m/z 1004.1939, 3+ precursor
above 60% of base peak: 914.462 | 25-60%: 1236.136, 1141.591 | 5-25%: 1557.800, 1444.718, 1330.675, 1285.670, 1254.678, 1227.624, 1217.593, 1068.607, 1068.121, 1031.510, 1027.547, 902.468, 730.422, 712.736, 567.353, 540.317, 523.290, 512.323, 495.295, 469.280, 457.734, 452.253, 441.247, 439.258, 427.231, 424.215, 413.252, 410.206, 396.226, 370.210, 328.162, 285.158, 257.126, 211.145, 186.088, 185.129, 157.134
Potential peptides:
#1 LAANAVPLVEKYGDEWINIPEEELAAR 0.90
PTMs: none; Theoretical neutral mass: 3009.5448 Da; Explained intensity: 72%; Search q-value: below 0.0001; Protein match: Pyridine nucleotide-disulfide oxidoreductase (DVU_3212, Q726E1); Location: 491-517; Species: Nitratidesulfovibrio vulgaris; Neutral mass: 3009.560 Da; Order taken from the database: L1-A2, A3-N4, P7-W16, P20-R27
Matched peaks:
157.134: a_2
185.129: b_2
186.088: internal-AN
211.145: internal-PL
257.126: internal-AAN
285.158: internal-NAV
328.162: internal-AANA
370.210: b_4
413.252: y_4-NH3
439.258: internal-PLVE
441.247: b_5
457.734: y_8^2
512.323: a_6
523.290: b_6-NH3
540.317: b_6
567.353: internal-PLVEK
730.422: internal-PLVEKY
914.462: y_8
1027.547: y_9
1141.591: y_10
1227.624: y_21-NH3^2
1236.136: y_21^2
1254.678: y_11
1285.670: y_22^2

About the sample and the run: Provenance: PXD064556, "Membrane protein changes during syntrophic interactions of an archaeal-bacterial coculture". Species listed for the study: Nitratidesulfovibrio vulgaris str. Hildenborough and Methanococcus maripaludis S2. Recorded for this sample: material: whole cells; medium: CCMA medium, anaerobic, 37 °C; time: stationary phase. Digest: trypsin. The fragmentation method was HCD, and the measurements were made on Orbitrap Exploris 480.